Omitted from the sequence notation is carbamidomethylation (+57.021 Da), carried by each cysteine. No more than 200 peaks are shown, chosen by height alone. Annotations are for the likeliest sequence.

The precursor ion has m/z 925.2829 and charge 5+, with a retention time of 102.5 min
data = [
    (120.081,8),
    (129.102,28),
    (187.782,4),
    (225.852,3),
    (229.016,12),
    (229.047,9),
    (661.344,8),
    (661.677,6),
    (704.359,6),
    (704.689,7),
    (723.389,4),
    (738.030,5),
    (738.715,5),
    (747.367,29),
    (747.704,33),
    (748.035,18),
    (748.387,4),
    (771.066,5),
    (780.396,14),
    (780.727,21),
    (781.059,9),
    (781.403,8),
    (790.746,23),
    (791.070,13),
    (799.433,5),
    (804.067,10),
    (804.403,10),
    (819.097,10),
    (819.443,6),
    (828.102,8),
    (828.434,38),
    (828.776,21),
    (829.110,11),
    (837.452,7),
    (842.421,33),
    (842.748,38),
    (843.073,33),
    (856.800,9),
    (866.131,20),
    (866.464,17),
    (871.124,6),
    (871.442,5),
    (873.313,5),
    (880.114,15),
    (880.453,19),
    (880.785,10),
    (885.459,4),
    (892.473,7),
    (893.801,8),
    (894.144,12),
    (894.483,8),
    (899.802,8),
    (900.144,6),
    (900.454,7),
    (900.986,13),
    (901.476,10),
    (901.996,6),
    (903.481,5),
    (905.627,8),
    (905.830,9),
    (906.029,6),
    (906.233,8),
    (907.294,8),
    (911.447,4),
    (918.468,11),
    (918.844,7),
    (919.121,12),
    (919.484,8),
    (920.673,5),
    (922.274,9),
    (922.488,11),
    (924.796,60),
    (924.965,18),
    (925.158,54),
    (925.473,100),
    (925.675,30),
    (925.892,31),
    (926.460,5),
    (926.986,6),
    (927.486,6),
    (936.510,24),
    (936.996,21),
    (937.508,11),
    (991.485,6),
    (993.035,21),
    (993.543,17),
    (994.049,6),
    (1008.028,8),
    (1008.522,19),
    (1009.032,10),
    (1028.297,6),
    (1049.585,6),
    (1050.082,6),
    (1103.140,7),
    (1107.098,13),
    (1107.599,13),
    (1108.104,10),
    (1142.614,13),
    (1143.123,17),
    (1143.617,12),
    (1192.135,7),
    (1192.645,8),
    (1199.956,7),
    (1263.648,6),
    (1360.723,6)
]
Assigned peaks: y7 at 922.488, y11 at 1360.723, y15++ at 900.986, y16++ +A at 936.510, y17++ +L at 993.035, y18++ +L at 1049.585, y19++ +D at 1107.098, y20++ +A at 1142.614, y21++ +V at 1192.135, b7 at 799.433, b16++ at 926.986, b17+++ +E at 661.344, b18+++ +E at 704.359, b19+++ +E at 747.367, b20+++ +V at 780.396, b21+++ +A at 804.067, b22+++ +D at 842.421, b23+++ +L at 880.114, y14-NH3++ at 828.434, y15-NH3++ at 892.473, b8-NH3 at 911.447, b16-NH3++ at 918.468, Imm-F at 120.081, b17+++ M+1 at 661.677, b18+++ M+1 at 704.689, b19+++ M+1 at 747.704, b19+++ M+2 at 748.035, b20+++ M+1 at 780.727, b20+++ M+2 at 781.059, b21+++ M+1 at 804.403, b22+++ M+1 at 842.748, b23+++ M+1 at 880.453, b23+++ M+2 at 880.785, b16++ M+1 at 927.486, y17++ M+1 at 993.543, y17++ M+2 at 994.049, y18++ M+1 at 1050.082, y19++ M+1 at 1107.599, y19++ M+2 at 1108.104, y20++ M+1 at 1143.123, y20++ M+2 at 1143.617, y21++ M+1 at 1192.645
Candidate: KVQSLQDEVAFLRSNHEEEVADLLAQIQASHITVERKDYL
How sure: high, 90%
Theoretical neutral mass: 4621.3776 Da | Error: +0.1 ppm | Cleavages seen: 13 of 39 | Protein: Neurofilament medium polypeptide (NEFM, P07197) | Position in protein: 223-262 | Taxon: Homo sapiens

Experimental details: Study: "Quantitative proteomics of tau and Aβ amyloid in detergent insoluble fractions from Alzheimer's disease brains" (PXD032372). The sample was sourced from Homo sapiens. Sarkosyl-insoluble pellets from frontal cortex of Alzheimer's disease brains were analysed by quantitative proteomics to measure amyloid-beta and tau peptides and their modifications. All runs are from AD brains; there is no control group. Sample conditions: material: frontal cortex; clinical group: Alzheimer's disease. The protease used was Lys-N. Acquired on Orbitrap Eclipse with HCD.